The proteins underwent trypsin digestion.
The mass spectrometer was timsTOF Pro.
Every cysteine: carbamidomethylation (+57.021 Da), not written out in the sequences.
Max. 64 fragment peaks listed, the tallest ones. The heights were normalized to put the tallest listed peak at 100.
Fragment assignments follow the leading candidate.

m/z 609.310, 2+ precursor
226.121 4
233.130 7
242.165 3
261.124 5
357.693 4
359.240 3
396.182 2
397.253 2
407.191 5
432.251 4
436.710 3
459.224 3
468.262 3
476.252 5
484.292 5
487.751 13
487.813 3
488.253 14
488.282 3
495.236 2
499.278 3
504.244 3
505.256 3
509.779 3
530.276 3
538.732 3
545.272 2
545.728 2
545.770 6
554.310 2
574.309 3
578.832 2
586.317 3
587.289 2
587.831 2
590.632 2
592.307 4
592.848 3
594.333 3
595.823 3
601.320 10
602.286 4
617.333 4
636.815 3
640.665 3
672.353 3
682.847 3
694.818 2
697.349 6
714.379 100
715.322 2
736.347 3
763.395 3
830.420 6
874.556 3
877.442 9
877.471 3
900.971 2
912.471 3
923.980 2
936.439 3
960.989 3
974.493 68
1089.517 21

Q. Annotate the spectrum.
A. y3 (359.240) | y4 (488.282) | y5 (617.333) | y6 (714.379) | y6^2 (357.693) | y7 (877.442) | y8 (974.493) | y8^2 (487.751) | y9 (1089.517) | y9^2 (545.272) | b4 (504.244) | y6-17 (697.349) | b2-18 (226.121) | a4 (476.252) | int(PY-28) (233.130) | int(PY) (261.124) | y8^2 M+1 (488.253)

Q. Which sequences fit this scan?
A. KDPYPEELAR
Assignment confidence: confident